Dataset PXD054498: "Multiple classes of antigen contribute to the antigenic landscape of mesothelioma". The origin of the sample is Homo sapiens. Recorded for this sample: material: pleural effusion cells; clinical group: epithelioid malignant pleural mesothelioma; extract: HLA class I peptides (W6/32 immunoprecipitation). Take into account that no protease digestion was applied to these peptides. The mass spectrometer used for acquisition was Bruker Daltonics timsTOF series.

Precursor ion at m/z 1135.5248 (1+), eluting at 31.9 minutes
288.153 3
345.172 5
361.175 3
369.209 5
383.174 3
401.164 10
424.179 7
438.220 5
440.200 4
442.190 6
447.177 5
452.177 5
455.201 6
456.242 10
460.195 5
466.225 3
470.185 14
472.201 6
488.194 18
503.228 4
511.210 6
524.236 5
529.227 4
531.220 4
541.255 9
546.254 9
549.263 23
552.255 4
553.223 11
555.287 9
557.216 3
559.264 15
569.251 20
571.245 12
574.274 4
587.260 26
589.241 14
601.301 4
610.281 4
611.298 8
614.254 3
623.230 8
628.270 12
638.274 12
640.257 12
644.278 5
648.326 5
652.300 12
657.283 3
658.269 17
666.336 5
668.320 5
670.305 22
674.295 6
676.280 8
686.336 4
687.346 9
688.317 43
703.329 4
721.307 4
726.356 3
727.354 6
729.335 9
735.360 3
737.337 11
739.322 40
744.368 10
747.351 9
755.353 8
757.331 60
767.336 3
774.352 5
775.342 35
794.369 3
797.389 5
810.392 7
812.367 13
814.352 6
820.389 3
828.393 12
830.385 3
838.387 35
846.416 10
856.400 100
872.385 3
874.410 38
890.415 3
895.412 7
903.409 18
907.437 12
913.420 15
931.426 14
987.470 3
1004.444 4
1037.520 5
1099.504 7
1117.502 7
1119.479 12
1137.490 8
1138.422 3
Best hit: VEGDSVTSVGW, almost certain, 99%
Calculated monoisotopic mass: 1134.5193 Da
Precursor mass error: -1.6 ppm
Backbone bonds with an ion: 7 of 10
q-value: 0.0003
Protein match: Fizzy-related protein homolog (FZR1, Q9UM11)
Taxon: Homo sapiens
Precursor neutral mass: 1134.518 Da
Order not fixed by the main ion series: V1-D4
Peak annotations: 549.263 [y5], 648.326 [y6], 735.360 [y7], 401.164 [b4], 488.194 [b5], 587.260 [b6], 688.317 [b7], 775.342 [b8], 874.410 [b9], 931.426 [b10], 470.185 [b5-H2O], 569.251 [b6-H2O], 670.305 [b7-H2O], 757.331 [b8-H2O], 856.400 [b9-H2O], 913.420 [b10-H2O], 460.195 [a5], 559.264 [a6], 747.351 [a8], 846.416 [a9], 1117.502 [parent-H2O], 288.153 [internal SVT], 345.172 [internal TSVG]